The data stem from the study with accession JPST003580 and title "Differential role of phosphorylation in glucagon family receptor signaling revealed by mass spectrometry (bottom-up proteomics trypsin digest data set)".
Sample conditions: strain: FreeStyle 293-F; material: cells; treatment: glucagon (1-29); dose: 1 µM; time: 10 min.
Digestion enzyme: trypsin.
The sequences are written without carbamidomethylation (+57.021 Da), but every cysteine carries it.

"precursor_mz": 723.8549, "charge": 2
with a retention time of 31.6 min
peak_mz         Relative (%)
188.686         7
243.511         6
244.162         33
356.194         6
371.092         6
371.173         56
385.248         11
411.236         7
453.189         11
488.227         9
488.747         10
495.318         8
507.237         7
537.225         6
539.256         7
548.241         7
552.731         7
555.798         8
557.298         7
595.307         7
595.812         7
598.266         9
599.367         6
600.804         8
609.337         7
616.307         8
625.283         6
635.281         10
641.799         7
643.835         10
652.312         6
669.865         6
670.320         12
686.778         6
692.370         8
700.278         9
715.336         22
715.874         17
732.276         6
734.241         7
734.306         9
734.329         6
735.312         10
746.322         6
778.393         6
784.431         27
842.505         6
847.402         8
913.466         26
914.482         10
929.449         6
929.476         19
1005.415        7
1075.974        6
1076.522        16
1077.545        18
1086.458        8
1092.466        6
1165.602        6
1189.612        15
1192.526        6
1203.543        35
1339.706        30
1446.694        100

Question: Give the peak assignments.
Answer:
y2: 244.162
b3: 371.173
y11++: 595.307
y11++ 13C: 595.812
y12++: 643.835
p-NH3++: 715.336
b6: 734.329
y8: 784.431
y9: 913.466
y10: 1076.522
b10-H2O: 1086.458
y11: 1189.612
b11: 1203.543
p: 1446.694

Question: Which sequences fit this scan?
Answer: CPLYEANGQAVPK [99%]

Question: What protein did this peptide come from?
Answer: Lysine-specific histone demethylase 1A (KDM1A, O60341), residues 360 to 372.